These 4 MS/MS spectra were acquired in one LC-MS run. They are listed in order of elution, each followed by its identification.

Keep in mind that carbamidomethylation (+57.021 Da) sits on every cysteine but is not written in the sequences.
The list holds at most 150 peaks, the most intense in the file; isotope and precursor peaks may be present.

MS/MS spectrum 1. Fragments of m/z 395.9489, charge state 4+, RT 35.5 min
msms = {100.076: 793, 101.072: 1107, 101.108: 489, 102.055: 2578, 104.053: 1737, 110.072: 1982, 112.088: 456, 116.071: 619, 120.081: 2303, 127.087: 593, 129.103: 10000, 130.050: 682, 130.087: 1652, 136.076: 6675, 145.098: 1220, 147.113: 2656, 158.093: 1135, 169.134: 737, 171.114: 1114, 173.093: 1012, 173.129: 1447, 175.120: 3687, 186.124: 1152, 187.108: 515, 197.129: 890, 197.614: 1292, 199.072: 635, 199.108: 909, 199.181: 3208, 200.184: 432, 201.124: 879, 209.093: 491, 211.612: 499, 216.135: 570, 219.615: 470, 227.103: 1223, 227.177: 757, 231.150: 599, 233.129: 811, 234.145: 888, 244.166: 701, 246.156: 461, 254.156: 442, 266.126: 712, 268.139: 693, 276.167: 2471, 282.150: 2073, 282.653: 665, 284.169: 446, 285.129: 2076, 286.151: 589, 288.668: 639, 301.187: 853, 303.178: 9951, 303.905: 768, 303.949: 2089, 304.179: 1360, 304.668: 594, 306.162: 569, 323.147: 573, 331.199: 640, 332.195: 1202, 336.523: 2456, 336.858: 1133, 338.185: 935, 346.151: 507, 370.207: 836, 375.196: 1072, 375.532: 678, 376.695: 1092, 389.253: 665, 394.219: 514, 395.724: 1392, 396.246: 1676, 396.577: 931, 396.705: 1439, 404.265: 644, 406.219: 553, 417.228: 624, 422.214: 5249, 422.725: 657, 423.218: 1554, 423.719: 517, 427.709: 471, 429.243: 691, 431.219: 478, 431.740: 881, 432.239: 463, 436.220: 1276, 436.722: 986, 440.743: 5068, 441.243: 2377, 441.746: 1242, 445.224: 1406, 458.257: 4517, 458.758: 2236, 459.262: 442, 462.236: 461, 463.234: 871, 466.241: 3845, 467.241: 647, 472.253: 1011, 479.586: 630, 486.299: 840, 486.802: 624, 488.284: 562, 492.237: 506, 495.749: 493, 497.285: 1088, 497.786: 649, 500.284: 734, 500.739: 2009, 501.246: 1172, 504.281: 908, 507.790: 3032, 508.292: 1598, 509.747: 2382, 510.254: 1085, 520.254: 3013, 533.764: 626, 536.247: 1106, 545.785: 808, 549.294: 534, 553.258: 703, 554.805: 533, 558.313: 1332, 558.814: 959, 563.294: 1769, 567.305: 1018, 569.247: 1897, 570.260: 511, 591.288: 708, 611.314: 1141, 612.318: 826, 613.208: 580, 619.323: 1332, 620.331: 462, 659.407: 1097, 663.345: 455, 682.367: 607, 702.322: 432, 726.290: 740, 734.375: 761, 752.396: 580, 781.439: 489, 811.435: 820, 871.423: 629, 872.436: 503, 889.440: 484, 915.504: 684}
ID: KKFPEDGSEPYGAR, probability 99%
Stretches of unproven order: P4-G7
Assigned peaks:
  101.108 a1
  102.055 immonium E
  112.088 immonium R-NH3
  120.081 immonium F
  129.103 b2 2+
  136.076 immonium Y
  158.093 y1-NH3
  175.120 y1
  246.156 y2
  268.139 b7 3+
  282.150 y5 2+
  282.653 y5 2+ 13C
  286.151 y3-NH3
  303.178 y3
  304.179 y3 13C
  404.265 b3
  436.220 b8-H2O 2+
  436.722 b8-H2O 2+ 13C
  445.224 b8 2+
  466.241 y4
  467.241 y4 13C
  500.739 b9-H2O 2+
  509.747 b9 2+
  563.294 y5
  871.423 b8-H2O
  889.440 b8

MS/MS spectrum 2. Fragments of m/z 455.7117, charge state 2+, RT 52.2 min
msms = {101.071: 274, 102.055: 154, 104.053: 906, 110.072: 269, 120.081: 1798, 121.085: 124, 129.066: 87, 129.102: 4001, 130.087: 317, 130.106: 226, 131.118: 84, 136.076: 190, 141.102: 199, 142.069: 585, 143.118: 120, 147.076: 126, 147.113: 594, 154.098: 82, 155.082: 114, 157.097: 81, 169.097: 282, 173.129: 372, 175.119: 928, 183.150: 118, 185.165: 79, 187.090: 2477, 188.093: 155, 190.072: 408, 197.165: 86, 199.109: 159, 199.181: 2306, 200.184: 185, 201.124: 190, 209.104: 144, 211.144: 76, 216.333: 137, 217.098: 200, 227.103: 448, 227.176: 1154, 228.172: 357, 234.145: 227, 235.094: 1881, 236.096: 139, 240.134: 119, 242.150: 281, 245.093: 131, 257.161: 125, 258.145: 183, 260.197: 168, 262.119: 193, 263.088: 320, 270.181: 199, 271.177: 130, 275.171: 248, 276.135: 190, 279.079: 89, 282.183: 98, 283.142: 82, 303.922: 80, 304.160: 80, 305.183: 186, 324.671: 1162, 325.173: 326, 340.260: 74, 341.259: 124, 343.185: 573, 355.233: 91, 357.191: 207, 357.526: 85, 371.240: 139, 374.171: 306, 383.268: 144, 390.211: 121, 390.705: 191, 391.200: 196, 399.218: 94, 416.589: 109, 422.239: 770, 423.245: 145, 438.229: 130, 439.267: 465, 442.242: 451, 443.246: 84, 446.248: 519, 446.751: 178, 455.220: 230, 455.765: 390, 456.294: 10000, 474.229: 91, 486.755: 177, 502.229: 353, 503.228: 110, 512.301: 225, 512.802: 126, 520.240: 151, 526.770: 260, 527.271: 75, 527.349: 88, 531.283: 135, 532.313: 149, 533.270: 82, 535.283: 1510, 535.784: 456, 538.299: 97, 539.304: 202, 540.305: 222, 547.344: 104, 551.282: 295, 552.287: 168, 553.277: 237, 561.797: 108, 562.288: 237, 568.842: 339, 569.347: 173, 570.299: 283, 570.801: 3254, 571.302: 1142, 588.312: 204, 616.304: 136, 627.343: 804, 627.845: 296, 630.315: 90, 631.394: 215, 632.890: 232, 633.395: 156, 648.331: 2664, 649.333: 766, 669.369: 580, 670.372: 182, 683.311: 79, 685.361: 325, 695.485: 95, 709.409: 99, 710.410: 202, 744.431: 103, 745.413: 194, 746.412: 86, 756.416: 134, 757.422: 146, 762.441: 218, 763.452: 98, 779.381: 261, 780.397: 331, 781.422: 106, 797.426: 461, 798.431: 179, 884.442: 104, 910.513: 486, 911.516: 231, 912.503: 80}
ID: MMPEFQK, probability 99%
Stretches of unproven order: none
Assigned peaks:
  101.071 immonium Q
  102.055 immonium E
  104.053 immonium M
  120.081 immonium F
  121.085 immonium F 13C
  129.102 y1-H2O
  130.087 y1-NH3
  130.106 y1-H2O 13C
  147.113 y1
  235.094 a2
  236.096 a2 13C
  257.161 y2-H2O
  258.145 y2-NH3
  263.088 b2
  275.171 y2
  324.671 y5 2+
  325.173 y5 2+ 13C
  374.171 internal PEF
  422.239 y3
  423.245 y3 13C
  502.229 internal PEFQ
  503.228 internal PEFQ 13C
  533.270 y4-H2O
  551.282 y4
  552.287 y4 13C
  648.331 y5
  649.333 y5 13C
  779.381 y6

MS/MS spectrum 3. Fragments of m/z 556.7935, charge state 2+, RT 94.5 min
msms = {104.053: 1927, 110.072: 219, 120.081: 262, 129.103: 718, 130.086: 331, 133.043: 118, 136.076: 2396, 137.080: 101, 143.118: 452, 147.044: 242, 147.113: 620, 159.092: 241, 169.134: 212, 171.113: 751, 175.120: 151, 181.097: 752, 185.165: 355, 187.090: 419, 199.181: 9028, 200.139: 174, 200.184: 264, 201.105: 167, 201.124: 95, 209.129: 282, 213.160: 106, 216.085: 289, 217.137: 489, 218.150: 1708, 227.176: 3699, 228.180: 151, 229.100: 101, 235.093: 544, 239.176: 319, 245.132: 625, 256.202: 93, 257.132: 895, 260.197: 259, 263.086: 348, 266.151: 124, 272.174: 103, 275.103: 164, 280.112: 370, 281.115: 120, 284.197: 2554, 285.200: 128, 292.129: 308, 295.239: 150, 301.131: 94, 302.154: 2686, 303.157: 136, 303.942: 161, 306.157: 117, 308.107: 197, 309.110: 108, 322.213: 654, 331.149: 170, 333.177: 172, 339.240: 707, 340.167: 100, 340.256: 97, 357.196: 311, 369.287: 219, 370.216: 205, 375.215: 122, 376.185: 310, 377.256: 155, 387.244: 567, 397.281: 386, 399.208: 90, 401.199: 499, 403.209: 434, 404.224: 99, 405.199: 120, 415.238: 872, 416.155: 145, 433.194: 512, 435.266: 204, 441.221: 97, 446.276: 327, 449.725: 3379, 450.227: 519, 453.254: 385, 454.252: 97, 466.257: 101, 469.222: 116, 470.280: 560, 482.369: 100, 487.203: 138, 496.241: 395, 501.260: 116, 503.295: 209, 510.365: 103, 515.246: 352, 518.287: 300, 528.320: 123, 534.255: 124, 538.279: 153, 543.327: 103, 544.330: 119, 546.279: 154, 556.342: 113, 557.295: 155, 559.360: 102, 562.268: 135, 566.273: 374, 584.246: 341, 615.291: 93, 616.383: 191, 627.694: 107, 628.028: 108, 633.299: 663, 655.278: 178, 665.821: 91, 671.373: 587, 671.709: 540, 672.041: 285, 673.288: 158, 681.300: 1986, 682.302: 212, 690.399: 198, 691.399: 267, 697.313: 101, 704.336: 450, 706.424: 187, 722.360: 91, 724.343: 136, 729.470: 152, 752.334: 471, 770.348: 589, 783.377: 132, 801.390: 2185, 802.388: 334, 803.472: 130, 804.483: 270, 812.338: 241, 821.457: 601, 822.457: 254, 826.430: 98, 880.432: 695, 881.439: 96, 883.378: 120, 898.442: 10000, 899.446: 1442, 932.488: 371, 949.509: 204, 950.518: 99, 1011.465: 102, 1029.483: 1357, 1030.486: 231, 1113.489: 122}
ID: YQDFLWLK, probability 90%
Stretches of unproven order: none
Assigned peaks:
  120.081 immonium F
  129.103 y1-H2O
  130.086 y1-NH3
  136.076 immonium Y
  137.080 immonium Y 13C
  147.113 y1
  159.092 immonium W
  260.197 y2
  275.103 b2-NH3
  292.129 b2
  446.276 y3
  466.257 y7-H2O 2+
  559.360 y4
  706.424 y5
  821.457 y6
  822.457 y6 13C
  932.488 y7-NH3
  949.509 y7
  950.518 y7 13C
Likely interfering peptide: LILGLMMPPAHYDAK (3+), giving y2 218.150, b2 227.176, y3 333.177, b4 397.281, y4 496.241, b5 510.365, y5 633.299, y6 704.336, y7 801.390, y8 898.442, y9 1029.483

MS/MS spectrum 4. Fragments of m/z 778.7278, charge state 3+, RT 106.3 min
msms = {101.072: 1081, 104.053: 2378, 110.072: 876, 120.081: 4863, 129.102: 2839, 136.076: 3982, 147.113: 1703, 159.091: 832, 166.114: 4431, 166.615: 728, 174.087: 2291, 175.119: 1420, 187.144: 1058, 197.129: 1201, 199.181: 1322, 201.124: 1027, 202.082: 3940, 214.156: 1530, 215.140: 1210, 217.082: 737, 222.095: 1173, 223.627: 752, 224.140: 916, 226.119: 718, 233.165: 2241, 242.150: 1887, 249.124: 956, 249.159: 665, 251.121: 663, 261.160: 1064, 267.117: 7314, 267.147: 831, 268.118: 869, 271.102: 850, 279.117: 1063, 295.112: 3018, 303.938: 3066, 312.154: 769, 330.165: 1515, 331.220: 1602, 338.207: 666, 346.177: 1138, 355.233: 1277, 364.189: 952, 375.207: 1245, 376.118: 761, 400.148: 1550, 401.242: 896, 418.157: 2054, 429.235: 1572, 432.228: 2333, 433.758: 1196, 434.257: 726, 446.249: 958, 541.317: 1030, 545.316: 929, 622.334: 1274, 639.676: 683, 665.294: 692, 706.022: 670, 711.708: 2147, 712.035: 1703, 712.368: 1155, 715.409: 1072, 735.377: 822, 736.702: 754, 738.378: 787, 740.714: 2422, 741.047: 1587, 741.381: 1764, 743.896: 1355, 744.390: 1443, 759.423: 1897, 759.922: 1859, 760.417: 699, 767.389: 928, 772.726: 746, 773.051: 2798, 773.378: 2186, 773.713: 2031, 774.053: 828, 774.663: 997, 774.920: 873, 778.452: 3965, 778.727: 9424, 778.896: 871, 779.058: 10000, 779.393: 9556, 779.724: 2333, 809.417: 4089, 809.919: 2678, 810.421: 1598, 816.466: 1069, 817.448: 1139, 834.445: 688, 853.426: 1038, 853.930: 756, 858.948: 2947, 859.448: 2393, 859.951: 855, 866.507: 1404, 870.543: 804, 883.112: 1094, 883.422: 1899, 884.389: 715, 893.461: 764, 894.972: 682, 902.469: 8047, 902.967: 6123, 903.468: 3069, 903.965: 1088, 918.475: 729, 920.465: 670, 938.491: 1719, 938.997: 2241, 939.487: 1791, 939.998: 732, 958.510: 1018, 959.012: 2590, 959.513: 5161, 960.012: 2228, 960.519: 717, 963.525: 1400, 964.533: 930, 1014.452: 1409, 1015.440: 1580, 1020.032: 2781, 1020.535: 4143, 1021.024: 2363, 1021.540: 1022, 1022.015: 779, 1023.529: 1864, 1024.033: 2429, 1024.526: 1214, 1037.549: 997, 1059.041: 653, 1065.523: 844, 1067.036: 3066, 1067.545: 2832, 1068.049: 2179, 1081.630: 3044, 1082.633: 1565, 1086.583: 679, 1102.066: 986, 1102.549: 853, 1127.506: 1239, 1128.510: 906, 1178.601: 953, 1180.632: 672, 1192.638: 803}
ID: NSSELSVMKDDVLEILDDRR, probability 99%
Stretches of unproven order: K9-D10, D11-D17
Assigned peaks:
  104.053 immonium M
  166.114 y2 2+
  166.615 y2 2+ 13C
  174.087 a2
  175.119 y1
  202.082 b2
  223.627 y3 2+
  271.102 b3-H2O
  312.154 internal SEL-H2O
  330.165 internal SEL
  331.220 y2
  400.148 b4-H2O
  418.157 b4
  429.235 internal ELSV
  446.249 y3
  622.334 y10 2+
  735.377 y12-NH3 2+
  740.714 y19 3+
  741.047 y19 3+ 13C
  741.381 y19 3+ 13C2
  743.896 y12 2+
  772.726 parent-H2O 3+
  773.051 parent-NH3 3+
  778.727 parent 3+
  779.058 parent 3+ 13C
  779.393 parent 3+ 13C2
  779.724 parent 3+ 13C3
  809.417 y13 2+
  809.919 y13 2+ 13C
  810.421 y13 2+ 13C2
  858.948 y14 2+
  859.448 y14 2+ 13C
  859.951 y14 2+ 13C2
  893.461 y15-H2O 2+
  902.469 y15 2+
  902.967 y15 2+ 13C
  903.468 y15 2+ 13C2
  903.965 y15 2+ 13C3
  959.012 y16 2+
  959.513 y16 2+ 13C
  960.012 y16 2+ 13C2
  960.519 y16 2+ 13C3
  1023.529 y17 2+
  1024.033 y17 2+ 13C
  1024.526 y17 2+ 13C2
  1067.036 y18 2+
  1067.545 y18 2+ 13C
  1068.049 y18 2+ 13C2

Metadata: The sample was obtained from Mus musculus. Digestion enzyme: trypsin. The peptide ions were fragmented by HCD; the mass spectrometer was Q Exactive HF-X.